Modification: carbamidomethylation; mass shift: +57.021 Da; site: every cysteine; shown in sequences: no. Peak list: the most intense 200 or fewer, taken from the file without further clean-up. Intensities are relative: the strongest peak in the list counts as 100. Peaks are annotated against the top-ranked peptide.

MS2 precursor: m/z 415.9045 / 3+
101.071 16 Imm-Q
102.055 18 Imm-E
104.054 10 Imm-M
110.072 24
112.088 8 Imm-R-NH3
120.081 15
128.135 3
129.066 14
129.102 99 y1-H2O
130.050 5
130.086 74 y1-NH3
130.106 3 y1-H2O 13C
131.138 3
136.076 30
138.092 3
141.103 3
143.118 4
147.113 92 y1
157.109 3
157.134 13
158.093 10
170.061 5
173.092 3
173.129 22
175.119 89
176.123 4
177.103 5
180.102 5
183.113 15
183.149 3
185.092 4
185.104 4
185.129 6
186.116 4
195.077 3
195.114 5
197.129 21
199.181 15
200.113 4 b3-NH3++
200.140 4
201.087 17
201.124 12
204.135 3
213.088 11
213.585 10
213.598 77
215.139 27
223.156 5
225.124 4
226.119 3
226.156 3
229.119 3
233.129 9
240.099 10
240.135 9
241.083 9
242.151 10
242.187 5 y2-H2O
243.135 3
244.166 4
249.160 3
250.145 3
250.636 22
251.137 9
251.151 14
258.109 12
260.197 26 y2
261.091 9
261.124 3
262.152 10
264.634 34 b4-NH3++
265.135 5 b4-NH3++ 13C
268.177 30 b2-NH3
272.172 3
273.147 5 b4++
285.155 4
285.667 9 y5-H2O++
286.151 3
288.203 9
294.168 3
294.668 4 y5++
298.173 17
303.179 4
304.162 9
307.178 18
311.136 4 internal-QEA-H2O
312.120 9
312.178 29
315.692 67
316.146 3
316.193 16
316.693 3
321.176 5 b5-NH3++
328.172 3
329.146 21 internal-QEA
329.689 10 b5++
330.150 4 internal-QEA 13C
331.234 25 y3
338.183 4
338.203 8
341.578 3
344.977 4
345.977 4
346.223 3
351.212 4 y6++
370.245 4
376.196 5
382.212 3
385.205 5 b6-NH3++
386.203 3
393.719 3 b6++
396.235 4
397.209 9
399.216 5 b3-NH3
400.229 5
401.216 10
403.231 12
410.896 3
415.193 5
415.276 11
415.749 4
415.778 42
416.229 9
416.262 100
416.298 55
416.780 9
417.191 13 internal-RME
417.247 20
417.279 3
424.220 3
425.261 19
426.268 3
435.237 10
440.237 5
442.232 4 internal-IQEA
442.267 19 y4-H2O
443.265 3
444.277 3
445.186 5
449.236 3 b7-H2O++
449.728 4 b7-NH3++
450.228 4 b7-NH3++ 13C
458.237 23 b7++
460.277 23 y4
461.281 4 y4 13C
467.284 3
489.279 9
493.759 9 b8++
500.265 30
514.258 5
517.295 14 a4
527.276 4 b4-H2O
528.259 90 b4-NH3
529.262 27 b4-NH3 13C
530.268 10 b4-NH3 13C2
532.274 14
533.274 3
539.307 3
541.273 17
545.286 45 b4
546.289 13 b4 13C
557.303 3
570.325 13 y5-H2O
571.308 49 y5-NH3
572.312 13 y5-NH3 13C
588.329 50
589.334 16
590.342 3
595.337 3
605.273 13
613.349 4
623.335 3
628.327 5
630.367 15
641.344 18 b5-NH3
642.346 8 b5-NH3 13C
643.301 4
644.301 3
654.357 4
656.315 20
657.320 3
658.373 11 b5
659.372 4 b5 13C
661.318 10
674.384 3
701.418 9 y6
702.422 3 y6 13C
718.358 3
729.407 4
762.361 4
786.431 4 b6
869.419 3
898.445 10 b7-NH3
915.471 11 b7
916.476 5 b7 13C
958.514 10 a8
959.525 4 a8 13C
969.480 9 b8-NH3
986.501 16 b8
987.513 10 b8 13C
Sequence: KRMEIQEAIK
Confidence: 0.99
Calculated monoisotopic mass: 1244.6911 Da
Intensity explained: 41%
Bond coverage: 6 of 9
Precursor neutral mass: 1244.692 Da

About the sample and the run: Experimental condition: material: SDS-PAGE gel band of immunoprecipitate; treatment: immunoprecipitation with monoclonal antibody; extract: antibody pull-down, in-gel digest. The proteins had been digested by trypsin. Fragment ions were generated by HCD.